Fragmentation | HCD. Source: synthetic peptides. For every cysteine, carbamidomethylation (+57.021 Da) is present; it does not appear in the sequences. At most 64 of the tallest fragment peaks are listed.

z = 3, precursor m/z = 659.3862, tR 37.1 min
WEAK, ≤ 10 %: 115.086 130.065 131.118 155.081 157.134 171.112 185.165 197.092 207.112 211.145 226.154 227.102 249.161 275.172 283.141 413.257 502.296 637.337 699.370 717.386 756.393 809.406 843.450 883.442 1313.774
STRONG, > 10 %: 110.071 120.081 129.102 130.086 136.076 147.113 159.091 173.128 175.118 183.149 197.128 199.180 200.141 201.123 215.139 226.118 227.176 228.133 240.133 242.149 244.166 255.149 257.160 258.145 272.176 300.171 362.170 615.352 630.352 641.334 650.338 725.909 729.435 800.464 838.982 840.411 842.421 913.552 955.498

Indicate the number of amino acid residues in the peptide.
A total of 17 residues.

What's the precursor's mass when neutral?
Applying (m/z − 1.00728) × 3 yields 1975.137 Da.

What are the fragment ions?
129.102 = y1-H2O; 272.176 = a2; 147.113 = y1; 300.171 = b2; 159.091 = Imm-W; 725.909 = y13++; 130.086 = y1-NH3; 110.071 = Imm-H; 729.435 = y6; 800.464 = y7; 258.145 = y2-NH3; 615.352 = b11-H2O++; 630.352 = y5; 913.552 = y8; 257.160 = y2-H2O; 838.982 = y15++; 275.172 = y2; 717.386 = y13-NH3++; 1313.774 = y12; 413.257 = b3; 502.296 = y4

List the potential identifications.
WLLLHGKSQLAVQNLQK
ID confidence: firm, 99%
Could also be: none close

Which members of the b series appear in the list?
b2 and b3.

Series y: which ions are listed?
y1, y2, y4, y5, y6, y7, y8, y12, y13 and y15.

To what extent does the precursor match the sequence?
m/z (calc) = 659.3862; error = 0.0 ppm.

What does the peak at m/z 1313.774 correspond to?
m/z: 1313.774 | Ion: y12 | Description: the last 12 residues (GKSQLAVQNLQK), charge 1+